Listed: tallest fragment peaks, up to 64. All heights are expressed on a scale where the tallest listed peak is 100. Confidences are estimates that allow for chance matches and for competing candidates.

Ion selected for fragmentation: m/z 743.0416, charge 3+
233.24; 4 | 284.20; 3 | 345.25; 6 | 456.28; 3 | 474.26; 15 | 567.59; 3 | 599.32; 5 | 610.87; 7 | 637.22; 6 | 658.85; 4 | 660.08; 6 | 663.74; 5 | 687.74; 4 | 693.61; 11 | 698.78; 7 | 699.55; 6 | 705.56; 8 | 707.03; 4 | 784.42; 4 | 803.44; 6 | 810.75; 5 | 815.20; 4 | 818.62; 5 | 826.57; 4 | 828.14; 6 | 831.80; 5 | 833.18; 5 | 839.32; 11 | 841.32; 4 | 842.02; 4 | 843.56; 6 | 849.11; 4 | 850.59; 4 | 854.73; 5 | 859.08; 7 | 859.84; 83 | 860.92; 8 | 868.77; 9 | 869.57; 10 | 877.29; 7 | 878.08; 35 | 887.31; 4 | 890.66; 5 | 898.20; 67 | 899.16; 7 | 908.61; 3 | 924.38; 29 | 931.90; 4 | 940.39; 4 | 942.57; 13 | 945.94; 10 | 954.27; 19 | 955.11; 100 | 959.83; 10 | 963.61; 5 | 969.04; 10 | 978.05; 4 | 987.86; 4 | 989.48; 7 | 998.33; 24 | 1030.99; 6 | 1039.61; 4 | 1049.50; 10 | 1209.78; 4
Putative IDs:
- DSAAEPSNPELEGVRELLSTL - 0.99
Molecular formula: C94H155N25O37
Theoretical neutral mass: 2226.1016 Da
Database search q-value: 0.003
Peak identities:
ion	m/z
y2	233.24
b4	345.25
b5-18	456.28
b5	474.26
y16-18(2+)	868.77
b9	869.57
b17(2+)	898.20
b18-18(2+) or b18-17(2+)	945.94
b18(2+)	954.27
b19(2+) or b10	998.33

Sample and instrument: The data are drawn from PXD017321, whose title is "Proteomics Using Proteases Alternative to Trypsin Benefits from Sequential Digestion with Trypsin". The analysed material came from Schizosaccharomyces pombe OY26. Instrument and fragmentation method: LTQ Orbitrap Elite, CID. Fragments were measured at unit resolution, so match them within 0.5 m/z.